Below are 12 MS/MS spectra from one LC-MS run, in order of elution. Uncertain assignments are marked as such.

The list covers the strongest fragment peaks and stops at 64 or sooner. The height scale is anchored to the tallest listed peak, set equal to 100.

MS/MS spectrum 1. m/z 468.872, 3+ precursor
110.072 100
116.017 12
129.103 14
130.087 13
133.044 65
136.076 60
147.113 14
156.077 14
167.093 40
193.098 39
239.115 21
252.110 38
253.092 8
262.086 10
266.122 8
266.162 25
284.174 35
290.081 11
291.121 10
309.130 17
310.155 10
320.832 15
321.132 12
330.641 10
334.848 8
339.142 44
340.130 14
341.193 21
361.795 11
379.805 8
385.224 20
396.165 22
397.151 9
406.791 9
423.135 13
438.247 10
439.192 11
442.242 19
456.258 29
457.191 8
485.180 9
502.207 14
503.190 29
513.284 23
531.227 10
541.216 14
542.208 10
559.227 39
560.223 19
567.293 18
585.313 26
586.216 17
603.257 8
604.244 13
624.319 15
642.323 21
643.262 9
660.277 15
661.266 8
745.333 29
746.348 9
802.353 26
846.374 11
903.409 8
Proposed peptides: {"HNSYTC(+57.02)E(+57.02)ATHK": "weak, 55%", "(+57.02)-HNSYTC(+57.02)EATHK": "very weak, 15%"}
Same sequence; the site is what is uncertain.
Fragment matches, assuming the first:
imm. H	110.072
y1-18	129.103
y1-17	130.087
imm. C(cam)	133.044
imm. Y	136.076
y1	147.113
b2	252.110
y2-18	266.162
y2	284.174
internal ATH	310.155
b3-18	321.132
b3	339.142
y3	385.224
y4-18	438.247
y4	456.258
b4-17	485.180
b4	502.207
b5	603.257
y5-18	624.319
y5	642.323
y6	802.353
y7	903.409

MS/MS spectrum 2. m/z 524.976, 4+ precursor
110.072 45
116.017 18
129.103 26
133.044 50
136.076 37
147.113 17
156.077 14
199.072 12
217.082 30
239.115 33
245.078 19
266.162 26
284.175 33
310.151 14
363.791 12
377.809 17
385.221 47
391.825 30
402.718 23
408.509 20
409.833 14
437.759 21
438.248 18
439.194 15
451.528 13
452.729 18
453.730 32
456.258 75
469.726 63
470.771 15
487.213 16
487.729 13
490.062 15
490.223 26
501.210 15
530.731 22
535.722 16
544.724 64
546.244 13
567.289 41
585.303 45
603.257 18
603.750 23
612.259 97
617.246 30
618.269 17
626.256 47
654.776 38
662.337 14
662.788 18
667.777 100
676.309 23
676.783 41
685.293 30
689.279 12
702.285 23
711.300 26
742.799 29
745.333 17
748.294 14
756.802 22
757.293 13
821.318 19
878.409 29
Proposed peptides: {"DEYERH(+57.02)NSYTC(+57.02)EATHK": "weak, 40%", "DEYE(+57.02)RHNSYTC(+57.02)EATHK": "very weak, 25%", "(+57.02)-DEYERHNSYTC(+57.02)EATHK": "very weak, 5%"}
Same sequence; the site is what is uncertain.
Fragment matches, assuming the first:
imm. H	110.072
y1-18	129.103
imm. C(cam)	133.044
imm. Y	136.076
y1	147.113
a2	217.082
internal TH	239.115
b2	245.078
y2-18	266.162
y2	284.175
internal ATH	310.151
y3	385.221
y4-18	438.248
internal EATH	439.194
b10(3+)	451.528
y4	456.258
b7(2+)	501.210
b8-18(2+)	535.722
b8(2+)	544.724
y5-18	567.289
y5	585.303
b9-18(2+)	617.246
y14(3+)	618.269
b9(2+)	626.256
b10-18(2+)	667.777
b10(2+)	676.783
y6	745.333
b11(2+)	756.802
b12(2+)	821.318

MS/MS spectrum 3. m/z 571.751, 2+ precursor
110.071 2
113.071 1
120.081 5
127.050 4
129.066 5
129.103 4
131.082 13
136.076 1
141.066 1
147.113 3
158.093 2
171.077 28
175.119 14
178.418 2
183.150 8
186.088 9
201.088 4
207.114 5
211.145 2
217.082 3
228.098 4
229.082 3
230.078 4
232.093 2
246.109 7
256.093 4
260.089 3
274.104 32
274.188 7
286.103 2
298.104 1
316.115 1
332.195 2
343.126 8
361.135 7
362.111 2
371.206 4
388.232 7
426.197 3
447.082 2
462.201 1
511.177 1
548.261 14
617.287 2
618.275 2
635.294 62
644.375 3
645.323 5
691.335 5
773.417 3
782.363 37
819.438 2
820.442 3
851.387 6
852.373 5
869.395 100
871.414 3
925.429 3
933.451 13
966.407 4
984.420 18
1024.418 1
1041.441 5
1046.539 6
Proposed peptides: {"(+57.02)-TDSFSC(+57.02)NVR": "weak, 50%", "TD(+57.02)SFSC(+57.02)NVR": "very weak, 20%"}
Same sequence; the site is what is uncertain.
Fragment matches, assuming the first:
imm. F	120.081
a1	131.082
y1-17	158.093
y1	175.119
a2	246.109
b2-18	256.093
b2	274.104
y2	274.188
b3-18	343.126
b3	361.135
internal SC(+57.02)N	362.111
y3-17	371.206
y3	388.232
y7-18(2+)	426.197
y4	548.261
y5-18	617.287
y5	635.294
y6	782.363
y7-18	851.387
y7-17	852.373
y7	869.395
y8-18	966.407
y8	984.420

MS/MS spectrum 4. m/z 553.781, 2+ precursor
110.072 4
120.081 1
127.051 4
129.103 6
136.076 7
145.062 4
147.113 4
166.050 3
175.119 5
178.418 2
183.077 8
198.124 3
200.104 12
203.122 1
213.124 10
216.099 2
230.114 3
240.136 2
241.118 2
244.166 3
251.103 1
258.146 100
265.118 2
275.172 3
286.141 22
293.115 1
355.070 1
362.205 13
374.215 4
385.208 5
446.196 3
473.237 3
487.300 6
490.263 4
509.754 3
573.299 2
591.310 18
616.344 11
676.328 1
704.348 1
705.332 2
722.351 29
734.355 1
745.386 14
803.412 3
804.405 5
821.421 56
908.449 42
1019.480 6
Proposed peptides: {"GDIVMTQSQK": "very strong, 99%"}
Modifications: none | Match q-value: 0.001
Fragment matches:
y1-18	129.103
a2	145.062
y1	147.113
internal QS	216.099
internal TQ	230.114
a3	258.146
y2	275.172
b3	286.141
y3	362.205
b4	385.208
y4-17	473.237
y4	490.263
y5-18	573.299
y5	591.310
y6-18	704.348
y6-17	705.332
y6	722.351
y7-18	803.412
y7	821.421

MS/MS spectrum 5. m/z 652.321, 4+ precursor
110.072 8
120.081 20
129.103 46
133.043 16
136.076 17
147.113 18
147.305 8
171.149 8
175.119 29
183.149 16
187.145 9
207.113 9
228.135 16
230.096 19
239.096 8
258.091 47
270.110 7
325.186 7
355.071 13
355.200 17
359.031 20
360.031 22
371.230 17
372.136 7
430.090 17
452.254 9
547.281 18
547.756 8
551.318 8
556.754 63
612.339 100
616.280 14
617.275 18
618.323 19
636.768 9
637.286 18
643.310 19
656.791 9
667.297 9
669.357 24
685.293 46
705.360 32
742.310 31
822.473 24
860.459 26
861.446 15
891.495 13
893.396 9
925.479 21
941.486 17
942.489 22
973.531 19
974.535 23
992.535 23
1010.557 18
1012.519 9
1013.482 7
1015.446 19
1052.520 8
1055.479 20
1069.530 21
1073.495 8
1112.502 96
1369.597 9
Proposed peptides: {"KLEPSGPISTINPC(+57.02)PPC(+57.02)KEC(+57.02)H(+57.02)K": "weak, 40%", "KLEPSGPISTINPC(+57.02)PPC(+57.02)KE(+57.02)C(+57.02)HK": "very weak, 20%", "KLEPSGPISTINPC(+57.02)PPC(+57.02)K(+57.02)EC(+57.02)HK": "very weak, 15%"}
Same sequence; the site is what is uncertain.
Fragment matches, assuming the first:
imm. H	110.072
y1-18	129.103
imm. C(cam)	133.043
y1	147.113
internal INP	325.186
b7(2+)	355.200
b3	371.230
internal NPC(+57.02)	372.136
internal PSGPI	452.254
y8-18(2+)	547.756
y8(2+)	556.754
b6	612.339
y9(2+)	636.768
y10(2+)	685.293
y11(2+)	742.310
b8	822.473
b9-18	891.495
b10-18	992.535
b10	1010.557
y7	1015.446
y8	1112.502
y10	1369.597

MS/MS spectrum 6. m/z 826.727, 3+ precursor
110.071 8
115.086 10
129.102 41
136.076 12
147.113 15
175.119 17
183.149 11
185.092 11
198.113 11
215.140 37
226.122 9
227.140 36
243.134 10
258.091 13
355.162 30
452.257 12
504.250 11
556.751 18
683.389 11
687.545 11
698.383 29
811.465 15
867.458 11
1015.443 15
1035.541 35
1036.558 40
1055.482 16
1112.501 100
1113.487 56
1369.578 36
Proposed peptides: {"LEPSGPISTINPC(+57.02)PPC(+57.02)KEC(+57.02)H(+57.02)K": "very weak, 20%", "LEPSGPISTINPC(+57.02)PPC(+57.02)KE(+57.02)C(+57.02)HK": "very weak, 10%", "LEPSGPISTINPC(+57.02)PPC(+57.02)K(+57.02)EC(+57.02)HK": "very weak, 5%"}
Same sequence; the site is what is uncertain.
Fragment matches, assuming the first:
imm. H	110.071
y1-18	129.102
y1	147.113
a2	215.140
b2	243.134
y8(2+)	556.751
y7	1015.443
y8	1112.501
y10	1369.578

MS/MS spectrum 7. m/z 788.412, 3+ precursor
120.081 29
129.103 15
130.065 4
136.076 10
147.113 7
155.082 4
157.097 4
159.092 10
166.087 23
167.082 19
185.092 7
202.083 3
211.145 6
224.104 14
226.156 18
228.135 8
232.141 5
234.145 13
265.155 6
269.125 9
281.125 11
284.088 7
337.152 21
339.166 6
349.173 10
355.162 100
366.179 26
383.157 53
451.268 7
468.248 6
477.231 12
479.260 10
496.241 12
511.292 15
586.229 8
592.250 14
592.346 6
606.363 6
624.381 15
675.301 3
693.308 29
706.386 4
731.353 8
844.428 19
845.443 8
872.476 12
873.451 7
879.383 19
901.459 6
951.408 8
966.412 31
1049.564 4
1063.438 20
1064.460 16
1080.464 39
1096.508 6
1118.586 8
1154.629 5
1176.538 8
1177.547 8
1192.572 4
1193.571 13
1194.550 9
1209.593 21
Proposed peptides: {"IPKPSTPPGSSC(+57.02)PPGNILGGPSVF": "strong, 90%"}
Modifications: carbamidomethylation on C12 | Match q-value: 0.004
Fragment matches:
imm. F	120.081
y1	166.087
b2	211.145
y2	265.155
b6-18	606.363
b6	624.381
b17(2+)	844.428
b11	1049.564
y12	1154.629
b12-17	1192.572
b12	1209.593

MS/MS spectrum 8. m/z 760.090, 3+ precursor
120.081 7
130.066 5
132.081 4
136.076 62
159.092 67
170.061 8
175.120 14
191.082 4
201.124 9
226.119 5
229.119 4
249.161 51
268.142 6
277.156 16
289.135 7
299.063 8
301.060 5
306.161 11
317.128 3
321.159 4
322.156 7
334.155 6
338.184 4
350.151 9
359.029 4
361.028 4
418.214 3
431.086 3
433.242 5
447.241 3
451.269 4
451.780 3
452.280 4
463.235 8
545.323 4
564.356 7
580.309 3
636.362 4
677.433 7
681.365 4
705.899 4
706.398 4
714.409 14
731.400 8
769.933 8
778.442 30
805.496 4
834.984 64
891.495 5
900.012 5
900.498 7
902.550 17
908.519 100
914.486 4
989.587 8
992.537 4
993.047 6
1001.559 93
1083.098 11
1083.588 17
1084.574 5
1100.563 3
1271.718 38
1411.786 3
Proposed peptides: {"LYWFLQRPGQSPQLLIYR": "very strong, 99%"}
Modifications: none | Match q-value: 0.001
Fragment matches:
imm. F	120.081
imm. Y	136.076
imm. W	159.092
y1	175.120
internal PQ	226.119
a2	249.161
b2	277.156
internal WF-28	306.161
y2-17	321.159
internal YW-28	322.156
internal WF	334.155
y2	338.184
internal YW	350.151
internal WFL	447.241
y3	451.269
y7(2+)	451.780
y7(2+) iso1	452.280
b3	463.235
internal FLQR	545.323
y4	564.356
y11(2+)	636.362
y5	677.433
y12-17(2+)	705.899
y12-17(2+) iso1	706.398
y12(2+)	714.409
y13-17(2+)	769.933
y13(2+)	778.442
y6	805.496
y14(2+)	834.984
y15-17(2+)	900.012
y7	902.550
y15(2+)	908.519
y8	989.587
y16-17(2+)	993.047
y16(2+)	1001.559
y17(2+)	1083.098
y11	1271.718

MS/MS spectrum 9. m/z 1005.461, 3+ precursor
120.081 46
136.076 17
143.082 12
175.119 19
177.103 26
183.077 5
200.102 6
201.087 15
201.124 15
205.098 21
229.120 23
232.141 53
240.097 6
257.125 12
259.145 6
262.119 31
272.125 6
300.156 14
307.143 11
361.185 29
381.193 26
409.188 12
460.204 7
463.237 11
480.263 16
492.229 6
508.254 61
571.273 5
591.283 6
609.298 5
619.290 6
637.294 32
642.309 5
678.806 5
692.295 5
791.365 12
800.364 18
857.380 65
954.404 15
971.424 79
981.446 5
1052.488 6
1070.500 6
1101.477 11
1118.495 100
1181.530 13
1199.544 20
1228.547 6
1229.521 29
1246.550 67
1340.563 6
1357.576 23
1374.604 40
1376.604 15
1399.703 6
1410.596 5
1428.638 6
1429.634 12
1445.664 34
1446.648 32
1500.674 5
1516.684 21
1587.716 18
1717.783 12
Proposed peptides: {"GFGFVTMSTAAEVEAAAQQFNGYEFEGR": "very strong, 99%"}
Modifications: none | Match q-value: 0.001
Fragment matches:
imm. F	120.081
imm. Y	136.076
internal AA	143.082
y1	175.119
a2	177.103
internal AE-18	183.077
internal AQ	200.102
internal AE	201.087
internal VT	201.124
b2	205.098
internal EV	229.120
y2	232.141
internal QQ	257.125
b3	262.119
internal AAE	272.125
internal AEV	300.156
y3	361.185
a4	381.193
b4	409.188
a5	480.263
b5	508.254
b6	609.298
y5-18	619.290
y5	637.294
y11-18(2+)	678.806
y6	800.364
y7	857.380
y8-17	954.404
y8	971.424
b10-18	981.446
b11-18	1052.488
b11	1070.500
y9-17	1101.477
y9	1118.495
b12-18	1181.530
b12	1199.544
y10-18	1228.547
y10-17	1229.521
y10	1246.550
y11-17	1357.576
y11	1374.604
y13	1516.684
y14	1587.716

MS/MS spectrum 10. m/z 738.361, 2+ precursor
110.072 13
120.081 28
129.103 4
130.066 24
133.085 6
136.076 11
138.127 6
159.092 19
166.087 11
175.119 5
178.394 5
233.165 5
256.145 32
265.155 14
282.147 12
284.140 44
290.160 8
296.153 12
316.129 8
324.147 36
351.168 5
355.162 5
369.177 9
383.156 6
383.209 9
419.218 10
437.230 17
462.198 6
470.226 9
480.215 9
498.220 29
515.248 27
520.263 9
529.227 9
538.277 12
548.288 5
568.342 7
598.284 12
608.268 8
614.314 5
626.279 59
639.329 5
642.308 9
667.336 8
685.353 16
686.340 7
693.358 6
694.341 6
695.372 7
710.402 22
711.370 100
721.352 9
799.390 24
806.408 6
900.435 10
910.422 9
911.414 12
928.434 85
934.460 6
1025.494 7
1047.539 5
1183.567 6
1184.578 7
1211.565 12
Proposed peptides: {"HWITFNEPWVF": "very strong, 99%"}
Modifications: none | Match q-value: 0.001
Fragment matches:
imm. H	110.072
imm. F	120.081
imm. W	159.092
y1	166.087
y2	265.155
a2	296.153
b2	324.147
internal PWV	383.209
b3-18	419.218
b3	437.230
b4-18	520.263
b4	538.277
y4	548.288
b5-18	667.336
b5	685.353
b6	799.390
a7	900.435
b7-18	910.422
b7-17	911.414
b7	928.434
b8	1025.494
a9	1183.567
a9 iso1	1184.578
b9	1211.565

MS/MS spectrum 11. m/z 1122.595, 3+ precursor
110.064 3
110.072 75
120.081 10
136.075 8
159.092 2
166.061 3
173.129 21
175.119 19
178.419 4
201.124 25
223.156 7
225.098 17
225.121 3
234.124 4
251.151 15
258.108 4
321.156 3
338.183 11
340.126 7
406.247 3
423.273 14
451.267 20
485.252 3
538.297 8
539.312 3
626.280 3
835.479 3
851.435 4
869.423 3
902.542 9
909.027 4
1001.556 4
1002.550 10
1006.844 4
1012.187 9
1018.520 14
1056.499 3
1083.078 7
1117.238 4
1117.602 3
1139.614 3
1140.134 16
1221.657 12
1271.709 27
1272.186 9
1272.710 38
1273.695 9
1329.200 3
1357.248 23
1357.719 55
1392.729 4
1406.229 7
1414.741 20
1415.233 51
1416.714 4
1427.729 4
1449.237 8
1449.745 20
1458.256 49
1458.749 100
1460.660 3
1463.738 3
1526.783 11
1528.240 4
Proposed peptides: {"SLLHSNGNTYLYWFLQ(+0.98)RPGQSPQLLIYR": "weak, 45%", "SLLHSNGNTYLYWFLQRPGQ(+0.98)SPQLLIYR": "weak, 45%"}
Same sequence; the site is what is uncertain.
Fragment matches, assuming the first:
imm. H	110.072
imm. F	120.081
imm. Y	136.075
imm. W	159.092
a2	173.129
y1	175.119
b2	201.124
internal LH-28	223.156
internal HS	225.098
internal LH	251.151
y2-17	321.156
y2	338.183
a4	423.273
b4	451.267
b5	538.297
y14(2+)	835.479
y7	902.542
y18(2+)	1140.134
y19(2+)	1221.657
y11	1271.709
y20(2+)	1272.186
y11 iso1	1272.710
y21(2+)	1329.200
y22(2+)	1357.719
y23-17(2+)	1406.229
y23(2+)	1414.741
y23(2+) iso1	1415.233
b25-18(2+)	1449.237
b25-17(2+)	1449.745
b25(2+)	1458.256
b25(2+) iso1	1458.749
y25(2+)	1526.783

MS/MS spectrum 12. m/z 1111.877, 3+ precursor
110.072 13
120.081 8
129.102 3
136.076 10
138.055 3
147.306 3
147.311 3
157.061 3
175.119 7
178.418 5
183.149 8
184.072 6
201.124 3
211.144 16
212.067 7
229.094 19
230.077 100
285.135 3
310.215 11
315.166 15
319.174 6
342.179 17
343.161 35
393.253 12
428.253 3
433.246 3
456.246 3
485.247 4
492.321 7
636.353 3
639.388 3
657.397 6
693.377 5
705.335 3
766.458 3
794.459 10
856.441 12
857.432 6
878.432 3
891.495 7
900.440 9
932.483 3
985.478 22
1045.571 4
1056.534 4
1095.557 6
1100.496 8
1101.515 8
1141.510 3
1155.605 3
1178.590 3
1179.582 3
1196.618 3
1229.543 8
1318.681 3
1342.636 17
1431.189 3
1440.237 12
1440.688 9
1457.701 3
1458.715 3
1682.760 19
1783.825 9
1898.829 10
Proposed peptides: {"NN(+0.98)IIPLVTVFHWDTPQDLEDEYGGFLSGR": "weak, 60%", "N(+0.98)NIIPLVTVFHWDTPQDLEDEYGGFLSGR": "very weak, 30%"}
Same sequence; the site is what is uncertain.
Fragment matches, assuming the first:
imm. H	110.072
imm. F	120.081
imm. Y	136.076
y1	175.119
internal IP-28	183.149
internal VT	201.124
internal IP	211.144
b2-18	212.067
b2	230.077
internal FH	285.135
internal PLV	310.215
a3	315.166
y3	319.174
b3	343.161
a4	428.253
b4	456.246
y6	636.353
internal PLVTVF	657.397
y7	693.377
y8	856.441
y9	985.478
y10	1100.496
y11	1229.543
y12	1342.636
y25-17(2+)	1431.189
y15	1682.760
y16	1783.825
y17	1898.829

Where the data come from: The sample was digested using trypsin. MS2 spectra: HCD, acquired on Orbitrap Fusion Lumos.